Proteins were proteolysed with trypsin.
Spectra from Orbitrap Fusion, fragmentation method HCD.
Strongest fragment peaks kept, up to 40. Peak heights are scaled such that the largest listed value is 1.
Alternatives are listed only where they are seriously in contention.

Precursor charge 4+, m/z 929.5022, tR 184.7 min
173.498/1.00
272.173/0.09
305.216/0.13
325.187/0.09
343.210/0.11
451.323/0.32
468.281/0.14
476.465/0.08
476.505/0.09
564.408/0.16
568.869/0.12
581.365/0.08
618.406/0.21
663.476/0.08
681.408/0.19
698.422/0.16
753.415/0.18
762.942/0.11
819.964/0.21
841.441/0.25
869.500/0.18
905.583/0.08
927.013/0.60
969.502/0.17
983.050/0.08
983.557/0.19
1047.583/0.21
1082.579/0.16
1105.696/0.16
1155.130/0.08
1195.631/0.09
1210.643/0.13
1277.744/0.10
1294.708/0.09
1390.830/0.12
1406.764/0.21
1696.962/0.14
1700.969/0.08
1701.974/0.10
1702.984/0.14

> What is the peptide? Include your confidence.
* [TMTpro]-K[TMTpro]VVSNVC[Carbamidomethyl]EGGVDLQQSPVQLQC[Carbamidomethyl]PLQAPR, 0.99

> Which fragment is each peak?
272.173 y2, 305.216 intact tag, 325.187 internal-PVQ, 343.210 y3, 568.869 b5 2+, 618.406 b6 2+, 681.408 y6, 698.422 b7 2+, 762.942 b8 2+, 819.964 b10 2+, 841.441 y7, 869.500 b11 2+, 927.013 b12 2+, 969.502 y8, 983.557 b13 2+, 1047.583 b14 2+, 1082.579 y9, 1155.130 b16 2+, 1210.643 y10, 1406.764 y12
Probable co-eluting peptide: [TMTpro]-YLGDLSGGQVLK[TMTpro] (2+, m/z 929.55): 451.323 y1, 564.408 y2, 581.365 b2, 663.476 y3, 753.415 b4, 905.583 y6, 1105.696 y8, 1195.631 b9, 1277.744 y10, 1294.708 b10, 1390.830 y11